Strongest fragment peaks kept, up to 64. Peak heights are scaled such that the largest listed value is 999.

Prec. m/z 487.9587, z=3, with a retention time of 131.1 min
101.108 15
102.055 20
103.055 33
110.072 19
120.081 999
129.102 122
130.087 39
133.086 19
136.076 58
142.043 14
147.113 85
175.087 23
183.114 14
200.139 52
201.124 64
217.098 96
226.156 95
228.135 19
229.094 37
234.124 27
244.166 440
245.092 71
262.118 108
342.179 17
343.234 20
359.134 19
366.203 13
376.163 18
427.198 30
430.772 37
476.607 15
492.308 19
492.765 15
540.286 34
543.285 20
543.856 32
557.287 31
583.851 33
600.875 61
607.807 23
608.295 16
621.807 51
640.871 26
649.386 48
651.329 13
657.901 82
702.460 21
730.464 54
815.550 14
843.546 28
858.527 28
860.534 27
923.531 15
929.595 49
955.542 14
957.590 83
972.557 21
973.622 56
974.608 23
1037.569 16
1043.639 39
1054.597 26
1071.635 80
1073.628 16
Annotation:
* 120.081 = F immonium
* 244.166 = y2
* 129.102 = y1-H2O
* 262.118 = b2
* 226.156 = y2-H2O
* 147.113 = y1
* 657.901 = y11++
* 245.092 = b2-NH3
* 600.875 = y10++
* 136.076 = Y immonium
* 973.622 = y8
* 200.139 = int. NI-CO
* 130.087 = y1-NH3
* 430.772 = y7++
* 229.094 = int. NN
* 543.856 = y9++
* 860.534 = y7
* 234.124 = a2
* 343.234 = y3
* 359.134 = b3-NH3
* 228.135 = int. NI
* 376.163 = b3
* 342.179 = int. NNI
* 101.108 = K immonium
Candidate: FNNILVRVYVPK
Reliability: 0.99
Molecular formula: C70H112N18O16 | Monoisotopic mass: 1460.8504 Da | Precursor mass error: +2.7 ppm | Explained intensity: 68% | Backbone bonds with an ion: 8 of 11 | From protein: Arylacetamide deacetylase (AADAC, P22760) | Residues: 86-97 | Neutral mass: 1460.854 Da | Stretches of unproven order: V6-Y9

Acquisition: The sample comes from Homo sapiens. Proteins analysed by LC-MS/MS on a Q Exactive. Experimental condition: method: Q Exactive, LC-MS/MS. The proteins had been digested by trypsin. Fragmentation was done with HCD.